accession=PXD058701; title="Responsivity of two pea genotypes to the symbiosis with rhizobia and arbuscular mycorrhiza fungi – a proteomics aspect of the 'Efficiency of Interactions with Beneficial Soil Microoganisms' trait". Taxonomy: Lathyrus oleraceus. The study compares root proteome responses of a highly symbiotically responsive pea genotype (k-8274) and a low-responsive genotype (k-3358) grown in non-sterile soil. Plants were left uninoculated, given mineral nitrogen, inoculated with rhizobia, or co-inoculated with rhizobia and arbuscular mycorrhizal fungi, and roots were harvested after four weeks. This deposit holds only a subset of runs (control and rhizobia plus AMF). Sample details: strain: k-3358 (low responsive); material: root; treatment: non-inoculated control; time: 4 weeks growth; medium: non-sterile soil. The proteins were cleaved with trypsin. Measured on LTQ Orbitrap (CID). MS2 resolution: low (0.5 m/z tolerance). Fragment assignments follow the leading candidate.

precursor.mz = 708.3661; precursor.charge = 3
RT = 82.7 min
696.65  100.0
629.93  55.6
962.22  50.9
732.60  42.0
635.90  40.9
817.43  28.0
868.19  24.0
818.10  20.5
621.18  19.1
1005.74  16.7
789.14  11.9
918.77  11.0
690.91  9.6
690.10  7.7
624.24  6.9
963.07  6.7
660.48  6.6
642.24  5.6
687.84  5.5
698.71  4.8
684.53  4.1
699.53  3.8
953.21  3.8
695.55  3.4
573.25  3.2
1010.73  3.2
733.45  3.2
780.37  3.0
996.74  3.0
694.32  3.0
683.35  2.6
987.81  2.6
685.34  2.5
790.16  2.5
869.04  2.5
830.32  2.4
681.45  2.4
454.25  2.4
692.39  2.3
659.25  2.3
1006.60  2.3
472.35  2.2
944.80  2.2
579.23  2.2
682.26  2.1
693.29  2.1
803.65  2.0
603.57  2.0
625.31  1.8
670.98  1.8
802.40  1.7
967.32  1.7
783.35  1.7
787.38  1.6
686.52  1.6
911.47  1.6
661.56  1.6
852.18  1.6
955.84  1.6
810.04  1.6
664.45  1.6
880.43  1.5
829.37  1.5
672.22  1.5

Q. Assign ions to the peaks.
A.
ion	m/z
y(6)	684.53
y(13)^2+	732.60
y(15)^2+	817.43
y(16)^2+	868.19
y(18)^2+	962.22
y(19)^2+	1005.74
b(5)-H2O	472.35
y(14)^2+ or b(15)^2+	789.14
y(17)^2+ or b(10)	918.77

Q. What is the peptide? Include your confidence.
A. ISSTTGLGSNFFQVHEAVTK
How sure: almost certain, 99%

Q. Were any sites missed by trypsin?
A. None were missed.

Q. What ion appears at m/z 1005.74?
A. mz=1005.74; ion=y(19)^2+; description=the last 19 residues (SSTTGLGSNFFQVHEAVTK), charge 2+

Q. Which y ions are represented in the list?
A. y6, y13, y15, y16, y18 and y19.

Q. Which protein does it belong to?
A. arginase (KIW84_065864, A0A9D4WE54, Pisum sativum), residues 63 to 82.